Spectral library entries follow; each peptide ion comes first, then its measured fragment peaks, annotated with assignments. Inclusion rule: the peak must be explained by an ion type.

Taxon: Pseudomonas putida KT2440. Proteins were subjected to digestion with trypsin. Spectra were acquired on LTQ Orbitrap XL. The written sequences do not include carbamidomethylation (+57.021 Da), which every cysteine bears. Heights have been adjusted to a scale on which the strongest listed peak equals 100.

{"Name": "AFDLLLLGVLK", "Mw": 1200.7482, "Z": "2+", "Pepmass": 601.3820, "x": [84.081,86.097,120.081,129.102,130.086,147.112,191.118,219.112,260.198,334.139,416.287,529.370,642.456,755.540,868.615,983.654], "abundance": [13,100,67,32,2,9,55,16,5,33,14,10,18,21,5,15], "annotation": ["imm(K-NH3)","imm(L/I)","imm(F)","y1-H2O","y1-NH3","y1","a2","b2","y2","b3","y4","y5","y6","y7","y8","y9"]}
Certainty: almost certain, 99%